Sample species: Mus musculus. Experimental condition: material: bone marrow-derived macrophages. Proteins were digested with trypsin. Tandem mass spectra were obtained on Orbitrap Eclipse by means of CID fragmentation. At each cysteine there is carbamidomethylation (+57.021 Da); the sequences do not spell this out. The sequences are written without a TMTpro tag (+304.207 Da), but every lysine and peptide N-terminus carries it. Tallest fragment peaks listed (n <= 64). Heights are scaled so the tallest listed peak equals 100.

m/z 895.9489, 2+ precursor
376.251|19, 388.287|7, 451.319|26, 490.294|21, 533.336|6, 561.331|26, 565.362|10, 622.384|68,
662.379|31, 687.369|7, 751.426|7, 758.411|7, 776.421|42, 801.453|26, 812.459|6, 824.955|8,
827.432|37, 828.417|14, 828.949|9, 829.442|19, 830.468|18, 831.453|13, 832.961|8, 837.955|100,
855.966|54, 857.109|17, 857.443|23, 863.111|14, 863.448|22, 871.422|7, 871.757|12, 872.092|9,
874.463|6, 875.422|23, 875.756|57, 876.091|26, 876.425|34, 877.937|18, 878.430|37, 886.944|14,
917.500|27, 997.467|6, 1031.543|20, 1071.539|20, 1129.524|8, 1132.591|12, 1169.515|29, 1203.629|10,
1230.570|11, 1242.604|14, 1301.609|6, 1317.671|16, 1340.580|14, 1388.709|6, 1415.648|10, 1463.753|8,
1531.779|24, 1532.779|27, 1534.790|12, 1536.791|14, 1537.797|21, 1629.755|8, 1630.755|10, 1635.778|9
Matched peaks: y1 = 451.319, y2 = 565.362, y3 = 622.384, y4 = 751.426, y7 = 1129.524, y8 = 1230.570, y9 = 1301.609, y10 = 1415.648, b1 = 376.251, b2 = 490.294, b3 = 561.331, b4 = 662.379, b5 = 776.421, b8 = 1169.515, b10 = 1340.580, y5-H2O = 830.468, y5-NH3 = 831.453, y6-H3PO4 = 917.500, y6-H2O = 997.467, y7-H3PO4 = 1031.543, y8-H3PO4 = 1132.591, y9-H3PO4 = 1203.629, y10-H3PO4 = 1317.671, b5-H2O = 758.411, b8-H3PO4 = 1071.539, b10-H3PO4 = 1242.604, a3 = 533.336, parent-H2O++ = 886.944
Candidate: ANATNS[+79.9663]PEGNK
Match confidence: very high
Modified residues: phosphorylation on S6 | Calculated monoisotopic mass: 1789.8857 Da | Mass error: -1.4 ppm | Explained intensity: 41% | Bonds covered: 9 of 10 | Protein match: Zinc finger protein 800 (Znf800, Q0VEE6) | Protein positions: 640-650 | Species: Mus musculus | Measured neutral mass: 1789.883 Da | Order not shown by the fragments: S6-P7